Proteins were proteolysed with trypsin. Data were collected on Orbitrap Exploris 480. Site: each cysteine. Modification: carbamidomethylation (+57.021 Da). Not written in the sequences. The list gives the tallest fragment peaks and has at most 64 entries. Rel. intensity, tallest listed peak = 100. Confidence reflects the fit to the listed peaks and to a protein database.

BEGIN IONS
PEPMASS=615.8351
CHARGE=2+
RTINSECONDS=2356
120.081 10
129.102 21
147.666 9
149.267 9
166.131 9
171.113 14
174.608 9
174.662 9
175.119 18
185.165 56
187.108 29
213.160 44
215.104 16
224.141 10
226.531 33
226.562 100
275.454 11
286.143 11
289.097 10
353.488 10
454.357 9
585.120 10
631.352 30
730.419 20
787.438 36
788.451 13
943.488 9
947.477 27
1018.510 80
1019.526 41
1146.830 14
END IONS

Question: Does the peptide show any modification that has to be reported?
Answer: No modifications to list.

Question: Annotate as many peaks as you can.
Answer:
m/z 171.113: int. VA
m/z 175.119: y1
m/z 185.165: a2
m/z 187.108: int. VS
m/z 213.160: b2
m/z 289.097: int. ACG
m/z 631.352: y6
m/z 730.419: y7
m/z 787.438: y8
m/z 947.477: y9
m/z 1018.510: y10

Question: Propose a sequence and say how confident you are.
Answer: IVACGVSLANAR
Match probability: 99%
Other contenders: none in contention